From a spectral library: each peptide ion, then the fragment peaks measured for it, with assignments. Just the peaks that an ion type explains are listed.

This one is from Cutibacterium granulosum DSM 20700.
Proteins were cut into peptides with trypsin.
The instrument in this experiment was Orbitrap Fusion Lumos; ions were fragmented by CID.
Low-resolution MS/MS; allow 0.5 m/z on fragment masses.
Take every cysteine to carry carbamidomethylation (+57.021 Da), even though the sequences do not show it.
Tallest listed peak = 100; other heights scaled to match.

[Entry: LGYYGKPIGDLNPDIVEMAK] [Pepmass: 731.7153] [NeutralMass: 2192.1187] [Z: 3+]
| MZ | Rel. Int. | assignment |
| ---: | ---: | ---: |
| 334.17 | 13 | b3 |
| 349.19 | 7 | y3 |
| 451.90 | 26 | y8^2 |
| 469.23 | 9 | a4 |
| 478.20 | 5 | y4 |
| 497.17 | 8 | b4 |
| 498.22 | 3 | b4 13C |
| 532.89 | 9 | b10^2 |
| 554.31 | 3 | b5 |
| 577.31 | 12 | y5 |
| 637.67 | 10 | b12-18^2 or b12-17^2 |
| 646.50 | 36 | b12^2 |
| 690.46 | 8 | y6 |
| 691.30 | 4 | y6 13C |
| 779.50 | 3 | b7 |
| 805.41 | 9 | y7 |
| 849.41 | 16 | y16^2 or b16-18^2 |
| 902.55 | 100 | y8 |
| 903.51 | 54 | y8 13C |
| 930.72 | 10 | y17^2 |
| 1016.60 | 24 | y9 |
| 1017.61 | 9 | y9 13C |
| 1064.63 | 5 | b10 |
| 1065.68 | 3 | b10 13C |
| 1177.68 | 8 | b11 |
| 1178.68 | 5 | b11 13C |
| 1291.69 | 14 | b12 |
| 1292.79 | 10 | b12 13C |
$$$$
How sure: near certain, 99%

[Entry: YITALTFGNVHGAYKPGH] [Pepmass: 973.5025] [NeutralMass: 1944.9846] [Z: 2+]
| MZ | Rel. Int. | assignment |
| ---: | ---: | ---: |
| 310.19 | 32 | y3 |
| 431.25 | 11 | b4-18 |
| 438.26 | 28 | y4 |
| 449.26 | 9 | b4 |
| 544.39 | 7 | b5-18 |
| 562.38 | 9 | b5 |
| 601.34 | 12 | y5 |
| 645.40 | 13 | b6-18 |
| 663.38 | 8 | b6 |
| 672.39 | 14 | y6 |
| 729.40 | 45 | y7 |
| 730.42 | 13 | y7 13C |
| 749.56 | 6 | y14^2 |
| 792.42 | 13 | b7-18 |
| 866.42 | 57 | y8 |
| 867.50 | 23 | b8 |
| 964.66 | 58 | precursor-18^2 |
| 965.58 | 29 | y9 |
| 1062.57 | 10 | y10-17 or b10-18 |
| 1079.61 | 20 | y10 |
| 1080.60 | 23 | b10 |
| 1081.55 | 10 | b10 13C |
| 1136.64 | 63 | y11 |
| 1137.71 | 26 | y11 13C |
| 1189.66 | 8 | a11 |
| 1217.76 | 36 | b11 |
| 1218.71 | 17 | b11 13C |
| 1274.62 | 16 | b12 |
| 1275.76 | 8 | b12 13C |
| 1283.73 | 36 | y12 |
| 1284.69 | 18 | y12 13C |
| 1345.86 | 24 | b13 |
| 1346.76 | 11 | b13 13C |
| 1384.78 | 57 | y13 |
| 1385.78 | 22 | y13 13C |
| 1497.87 | 12 | y14 |
| 1498.81 | 7 | y14 13C |
| 1508.87 | 40 | b14 |
| 1509.83 | 20 | b14 13C |
| 1619.93 | 7 | b15-17 |
| 1636.95 | 100 | b15 |
| 1637.95 | 51 | b15 13C |
$$$$
How sure: near certain, 99%